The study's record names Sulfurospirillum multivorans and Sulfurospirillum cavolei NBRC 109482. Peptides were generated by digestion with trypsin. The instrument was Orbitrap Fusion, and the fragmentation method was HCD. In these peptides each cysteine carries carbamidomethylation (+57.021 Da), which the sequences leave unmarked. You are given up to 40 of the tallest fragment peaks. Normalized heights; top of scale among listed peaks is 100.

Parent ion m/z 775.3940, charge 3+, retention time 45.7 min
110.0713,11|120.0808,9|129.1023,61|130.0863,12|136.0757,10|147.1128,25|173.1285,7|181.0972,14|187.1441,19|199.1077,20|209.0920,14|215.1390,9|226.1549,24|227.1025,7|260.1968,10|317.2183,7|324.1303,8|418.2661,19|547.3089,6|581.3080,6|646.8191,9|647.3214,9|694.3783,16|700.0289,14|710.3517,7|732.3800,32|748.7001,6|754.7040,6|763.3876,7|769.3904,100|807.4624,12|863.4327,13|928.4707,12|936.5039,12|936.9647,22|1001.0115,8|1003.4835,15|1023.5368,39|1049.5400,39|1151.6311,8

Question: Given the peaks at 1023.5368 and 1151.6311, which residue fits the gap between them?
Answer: The residue mass of lysine (K) is 128.0950, which matches the gap of 128.0943.

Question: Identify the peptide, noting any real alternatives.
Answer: {"EPPKFEEQSTKSEIFETGIK": "secure"}

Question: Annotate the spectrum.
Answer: 120.0808 immonium F, 129.1023 y1-H2O, 130.0863 y1-NH3, 147.1128 y1, 199.1077 a2, 209.0920 b2-H2O, 226.1549 internal-PK, 227.1025 b2, 260.1968 y2, 317.2183 y3, 418.2661 y4, 547.3089 y5, 581.3080 b5-H2O, 694.3783 y6, 700.0289 y18^3, 710.3517 b6-H2O, 732.3800 y19^3, 769.3904 p-H2O^3, 807.4624 y7, 863.4327 y15^2, 936.5039 y8, 936.9647 y16^2, 1001.0115 y17^2, 1023.5368 y9, 1049.5400 y18^2, 1151.6311 y10